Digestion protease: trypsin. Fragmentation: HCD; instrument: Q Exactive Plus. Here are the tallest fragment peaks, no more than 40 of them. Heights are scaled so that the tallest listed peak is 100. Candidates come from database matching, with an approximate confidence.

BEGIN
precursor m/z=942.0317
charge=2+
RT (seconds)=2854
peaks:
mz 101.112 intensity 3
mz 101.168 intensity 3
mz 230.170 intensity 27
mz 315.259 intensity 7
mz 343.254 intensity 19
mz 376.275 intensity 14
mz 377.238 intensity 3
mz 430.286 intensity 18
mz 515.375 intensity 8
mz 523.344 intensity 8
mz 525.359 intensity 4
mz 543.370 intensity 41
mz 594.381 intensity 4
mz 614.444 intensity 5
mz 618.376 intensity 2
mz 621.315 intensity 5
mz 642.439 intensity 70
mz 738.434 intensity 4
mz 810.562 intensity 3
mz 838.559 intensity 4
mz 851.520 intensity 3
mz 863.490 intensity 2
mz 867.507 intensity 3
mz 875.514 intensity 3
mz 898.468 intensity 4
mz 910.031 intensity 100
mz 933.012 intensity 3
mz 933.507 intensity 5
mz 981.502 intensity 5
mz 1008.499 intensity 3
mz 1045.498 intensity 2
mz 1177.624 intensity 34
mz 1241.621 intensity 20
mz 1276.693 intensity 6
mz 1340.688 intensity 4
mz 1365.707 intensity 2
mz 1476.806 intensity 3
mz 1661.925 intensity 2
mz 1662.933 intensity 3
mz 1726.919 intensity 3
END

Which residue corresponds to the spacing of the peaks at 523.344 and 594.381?
The interval measures 71.037 and matches alanine (A), residue mass 71.037.

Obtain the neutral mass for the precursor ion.
1882.049 Da, calculated as (m/z − 1.00728) × 2.

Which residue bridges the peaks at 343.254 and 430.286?
The interval measures 87.032 and matches serine (S), residue mass 87.032.

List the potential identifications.
[+229.1629]-LSIVPVM[+15.9949]C[+57.0215]GSAFK[+229.1629] - 0.99

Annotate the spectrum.
376.275 (y1), 523.344 (y2), 594.381 (y3), 738.434 (y5), 898.468 (y6), 1045.498 (y7), 1241.621 (y9), 621.315 (y9++), 1340.688 (y10), 343.254 (b1), 430.286 (b2), 543.370 (b3), 642.439 (b4), 838.559 (b6), 981.502 (y7-CH4SO), 1177.624 (y9-CH4SO), 1276.693 (y10-CH4SO), 1476.806 (y12-CH4SO), 525.359 (b3-H2O), 315.259 (a1), 515.375 (a3), 614.444 (a4), 810.562 (a6), 910.031 (precursor-CH4SO++), 933.507 (precursor-NH3++), 230.170 (tag ion)